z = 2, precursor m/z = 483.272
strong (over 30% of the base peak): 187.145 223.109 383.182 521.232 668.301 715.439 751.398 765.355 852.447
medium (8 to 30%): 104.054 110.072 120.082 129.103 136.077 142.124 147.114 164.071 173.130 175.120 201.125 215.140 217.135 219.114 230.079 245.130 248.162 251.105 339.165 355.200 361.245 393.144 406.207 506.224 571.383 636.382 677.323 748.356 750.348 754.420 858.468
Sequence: LTDNYIVK
Posterior probability: 0.99
Formula: C44H72N10O14
Calculated monoisotopic mass: 964.5229 Da
Matched intensity: 22%
Bonds covered: 4 of 7
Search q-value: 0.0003
Source protein: Ribosome-recycling factor (frr, A0A4P6HIY7)
Protein positions: 162-169
Fragment ions: 129.103 is y1-H2O; 136.077 is Y immonium; 147.114 is y1; 187.145 is a2; 215.140 is b2; 636.382 is y5; 751.398 is y6; 852.447 is y7

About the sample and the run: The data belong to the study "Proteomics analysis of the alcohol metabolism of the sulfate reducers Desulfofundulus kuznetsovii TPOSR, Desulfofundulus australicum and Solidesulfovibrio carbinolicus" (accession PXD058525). Recorded for this sample: material: cells; genotype: wild type; treatment: electron donor: methanol; dose: 20 mM; medium: sulfate basal medium with cobalt and vitamin B12; time: mid-exponential phase. The peptides come from proteins digested with trypsin. Mass spectrometer Orbitrap Exploris 480, fragmentation HCD.